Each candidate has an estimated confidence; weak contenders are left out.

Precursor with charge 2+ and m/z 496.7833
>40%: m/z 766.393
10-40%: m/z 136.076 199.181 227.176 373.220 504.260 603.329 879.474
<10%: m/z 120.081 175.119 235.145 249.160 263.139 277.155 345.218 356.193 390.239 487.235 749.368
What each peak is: 175.119 -> y1, 373.220 -> y3, 504.260 -> y4, 603.329 -> y5, 766.393 -> y6, 879.474 -> y7, 227.176 -> b2, 390.239 -> b3, 356.193 -> y3-NH3, 487.235 -> y4-NH3, 749.368 -> y6-NH3, 199.181 -> a2, 235.145 -> YV-CO internal, 249.160 -> LY-CO internal, 263.139 -> YV internal, 277.155 -> LY internal, 136.076 -> imm Y
Best candidate: LLYVMPTR - very strong, 99%
Calculated mass: 991.5525 Da
Mass error: -0.4 ppm
Bonds covered: 6 of 7
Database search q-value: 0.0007
Measured neutral mass: 991.552 Da
Order not shown by the fragments: P6-T7

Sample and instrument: The study's record names Spodoptera frugiperda and Trichoplusia ni. Conditions of this sample: strain: High Five; material: cells; extract: tryptic peptides, high pH reversed-phase prefractionated; method: MaxQuant Andromeda peak list, HCD FTMS. The proteins had been digested by trypsin. Fragment peaks have been charge-reduced to 1+ wherever their charge could be determined.